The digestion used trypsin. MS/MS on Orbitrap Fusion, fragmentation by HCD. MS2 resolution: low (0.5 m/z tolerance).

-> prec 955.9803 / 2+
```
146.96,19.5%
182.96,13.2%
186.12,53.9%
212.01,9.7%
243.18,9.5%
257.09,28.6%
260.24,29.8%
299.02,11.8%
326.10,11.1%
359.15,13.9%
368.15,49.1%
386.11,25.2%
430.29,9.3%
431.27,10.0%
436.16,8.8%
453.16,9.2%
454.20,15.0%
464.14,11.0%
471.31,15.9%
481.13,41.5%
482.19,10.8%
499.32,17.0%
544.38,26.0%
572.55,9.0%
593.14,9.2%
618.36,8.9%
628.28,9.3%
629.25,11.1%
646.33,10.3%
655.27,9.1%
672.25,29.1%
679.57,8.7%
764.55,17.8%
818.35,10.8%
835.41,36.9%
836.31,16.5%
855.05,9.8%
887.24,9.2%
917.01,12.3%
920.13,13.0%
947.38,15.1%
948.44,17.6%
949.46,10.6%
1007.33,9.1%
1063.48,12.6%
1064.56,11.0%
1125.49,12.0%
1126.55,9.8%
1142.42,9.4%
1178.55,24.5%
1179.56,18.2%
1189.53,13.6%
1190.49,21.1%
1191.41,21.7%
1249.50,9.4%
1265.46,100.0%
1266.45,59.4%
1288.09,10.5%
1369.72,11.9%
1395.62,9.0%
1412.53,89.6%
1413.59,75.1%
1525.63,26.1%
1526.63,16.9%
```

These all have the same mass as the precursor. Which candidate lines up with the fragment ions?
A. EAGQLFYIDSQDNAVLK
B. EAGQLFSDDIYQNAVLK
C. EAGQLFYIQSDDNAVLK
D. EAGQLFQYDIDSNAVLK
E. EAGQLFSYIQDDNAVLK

B: EAGQLFSDDIYQNAVLK. Matched fragment ions of the b and y series: 11 for A, 16 for B, 12 for C, 11 for D and 12 for E.

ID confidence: 99%
Fragment matches:
* 146.96 = y1+
* 260.24 = y2+
* 359.15 = y3+
* 430.29 = y4+
* 544.38 = y5+
* 672.25 = y6+
* 835.41 = y7+
* 948.44 = y8+
* 1063.48 = y9+
* 1178.55 = y10+
* 1265.46 = y11+
* 1412.53 = y12+
* 1525.63 = y13+
* 386.11 = b4+
* 499.32 = b5+
* 646.33 = b6+
* 243.18 = y2-NH3+
* 655.27 = y6-NH3+
* 1395.62 = y12-NH3+
* 182.96 = b2-H2O+
* 368.15 = b4-H2O+
* 481.13 = b5-H2O+
* 628.28 = b6-H2O+
* 629.25 = b6-NH3+
* 471.31 = a5+
* 618.36 = a6+
* 818.35 = y7-NH3+ or y14-H2O++
* 836.31 = y7+ M+1
* 949.46 = y8+ M+1
* 1179.56 = y10+ M+1
* 1266.45 = y11+ M+1
* 1413.59 = y12+ M+1
* 1526.63 = y13+ M+1